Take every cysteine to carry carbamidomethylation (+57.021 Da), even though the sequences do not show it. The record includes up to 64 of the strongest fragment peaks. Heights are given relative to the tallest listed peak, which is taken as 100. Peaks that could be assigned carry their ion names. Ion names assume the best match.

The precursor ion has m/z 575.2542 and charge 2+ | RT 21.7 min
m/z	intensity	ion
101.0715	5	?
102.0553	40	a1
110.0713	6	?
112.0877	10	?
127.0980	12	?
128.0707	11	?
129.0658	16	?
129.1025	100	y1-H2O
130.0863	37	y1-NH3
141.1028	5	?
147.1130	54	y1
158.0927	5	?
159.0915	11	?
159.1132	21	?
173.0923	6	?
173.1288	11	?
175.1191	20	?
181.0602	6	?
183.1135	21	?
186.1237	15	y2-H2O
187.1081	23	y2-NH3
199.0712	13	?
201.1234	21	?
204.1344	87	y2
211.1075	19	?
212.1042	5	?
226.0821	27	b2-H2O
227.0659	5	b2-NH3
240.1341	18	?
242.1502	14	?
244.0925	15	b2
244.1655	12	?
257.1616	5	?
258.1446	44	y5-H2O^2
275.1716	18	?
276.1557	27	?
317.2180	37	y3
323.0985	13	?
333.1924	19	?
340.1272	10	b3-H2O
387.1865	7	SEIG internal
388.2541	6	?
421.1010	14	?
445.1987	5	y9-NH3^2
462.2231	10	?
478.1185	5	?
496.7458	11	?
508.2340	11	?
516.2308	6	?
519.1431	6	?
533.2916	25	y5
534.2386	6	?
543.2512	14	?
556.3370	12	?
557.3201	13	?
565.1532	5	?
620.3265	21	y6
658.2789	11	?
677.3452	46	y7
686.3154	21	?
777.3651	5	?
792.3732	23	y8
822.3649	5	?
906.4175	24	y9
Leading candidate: ENNDGSSEIGK
Posterior probability: 99%
Molecular formula: C44H72N14O22; Calculated monoisotopic mass: 1148.4946 Da; Mass error: -0.6 ppm; Matched intensity: 56%; Protein match: Claspin (CLSPN, Q9HAW4); Residues: 698-708; Residues whose order the peaks leave open: E1-N2, S7-E8

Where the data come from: Species of origin: Homo sapiens. Experimental condition: material: cell line; strain: IOSE7675. Proteolytic enzyme: trypsin. Fragmentation: HCD.